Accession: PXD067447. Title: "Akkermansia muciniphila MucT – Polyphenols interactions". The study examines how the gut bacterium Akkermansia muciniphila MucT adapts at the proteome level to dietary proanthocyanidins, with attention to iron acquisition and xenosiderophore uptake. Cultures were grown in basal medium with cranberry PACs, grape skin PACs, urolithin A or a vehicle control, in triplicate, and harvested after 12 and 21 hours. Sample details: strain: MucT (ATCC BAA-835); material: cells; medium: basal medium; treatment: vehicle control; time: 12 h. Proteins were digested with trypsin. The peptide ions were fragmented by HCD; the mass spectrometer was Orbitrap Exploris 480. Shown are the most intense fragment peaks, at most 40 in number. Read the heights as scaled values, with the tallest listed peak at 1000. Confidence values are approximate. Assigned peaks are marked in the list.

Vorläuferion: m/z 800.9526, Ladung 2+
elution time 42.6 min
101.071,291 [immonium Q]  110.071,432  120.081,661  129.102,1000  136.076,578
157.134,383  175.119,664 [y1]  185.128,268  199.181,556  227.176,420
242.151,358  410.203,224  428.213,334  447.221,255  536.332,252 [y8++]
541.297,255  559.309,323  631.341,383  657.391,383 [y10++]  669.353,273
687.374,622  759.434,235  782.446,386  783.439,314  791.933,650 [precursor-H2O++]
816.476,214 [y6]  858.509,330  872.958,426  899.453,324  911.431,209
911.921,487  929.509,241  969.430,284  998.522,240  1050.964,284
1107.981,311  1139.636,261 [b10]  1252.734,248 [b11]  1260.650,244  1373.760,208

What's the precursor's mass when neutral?
Subtract 1.00728 from the m/z and multiply the result by 2: 1599.891 Da.

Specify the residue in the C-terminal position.
R (arginine).

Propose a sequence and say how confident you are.
  ASEIERVIQILC(pam)R (0.90)